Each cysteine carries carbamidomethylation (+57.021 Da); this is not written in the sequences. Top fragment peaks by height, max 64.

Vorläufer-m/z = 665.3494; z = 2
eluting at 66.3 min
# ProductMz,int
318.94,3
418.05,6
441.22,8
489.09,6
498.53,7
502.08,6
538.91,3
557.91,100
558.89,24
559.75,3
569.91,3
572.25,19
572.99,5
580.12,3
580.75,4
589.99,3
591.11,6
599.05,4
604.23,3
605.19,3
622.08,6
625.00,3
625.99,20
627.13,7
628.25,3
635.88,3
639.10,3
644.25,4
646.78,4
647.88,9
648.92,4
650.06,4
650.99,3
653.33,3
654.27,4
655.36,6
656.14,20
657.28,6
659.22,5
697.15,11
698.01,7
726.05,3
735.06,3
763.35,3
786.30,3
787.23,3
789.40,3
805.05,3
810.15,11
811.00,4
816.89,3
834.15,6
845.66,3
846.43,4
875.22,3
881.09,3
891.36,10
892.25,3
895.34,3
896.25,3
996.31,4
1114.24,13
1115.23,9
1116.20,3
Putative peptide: SVFDALAHAVSGR
Posterior probability: 0.99
Alternative assignments: none found
Formula: C58H92N18O18
Cleavages seen: 8 of 12
Precursor neutral mass: 1328.684 Da
Order taken from the database: S1-V2, D4-A5, S11-R13
Peak labels: 318.94 -> y3; 418.05 -> y4; 489.09 -> y5; 625.99 -> y6; 697.15 -> y7; 810.15 -> y8; 996.31 -> y10; 572.25 -> y11++; 502.08 -> b5-H2O; 656.14 -> p-H2O++; 627.13 -> y6 13C; 811.00 -> y8 13C

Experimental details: Proteins were digested with trypsin. Dissociation method: CID. Expect fragment mass errors of up to 0.5 m/z.